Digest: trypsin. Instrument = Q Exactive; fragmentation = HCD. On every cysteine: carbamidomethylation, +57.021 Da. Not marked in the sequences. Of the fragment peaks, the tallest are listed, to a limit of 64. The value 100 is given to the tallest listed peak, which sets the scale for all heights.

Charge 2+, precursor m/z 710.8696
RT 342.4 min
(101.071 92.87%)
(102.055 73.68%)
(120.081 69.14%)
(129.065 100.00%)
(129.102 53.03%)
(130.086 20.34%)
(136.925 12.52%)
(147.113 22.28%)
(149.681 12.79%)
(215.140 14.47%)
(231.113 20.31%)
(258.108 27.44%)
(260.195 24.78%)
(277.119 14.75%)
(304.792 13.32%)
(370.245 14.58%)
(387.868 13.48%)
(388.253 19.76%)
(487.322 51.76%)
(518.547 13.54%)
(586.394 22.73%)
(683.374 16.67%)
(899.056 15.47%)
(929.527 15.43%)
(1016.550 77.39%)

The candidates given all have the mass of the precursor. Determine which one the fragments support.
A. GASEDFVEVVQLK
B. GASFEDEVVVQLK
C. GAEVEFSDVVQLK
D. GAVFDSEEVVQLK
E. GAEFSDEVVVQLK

Best fit: E

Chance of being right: 99%
Fragment annotation:
mz,ion
129.065,b2+
101.071,a2+
1016.550,y9+
102.055,immonium E
120.081,immonium F
129.102,y1-H2O+
487.322,y4+
258.108,b3+
260.195,y2+
586.394,y5+
147.113,y1+
130.086,y1-NH3+
388.253,y3+
929.527,y8+
277.119,internal-EF
370.245,y3-H2O+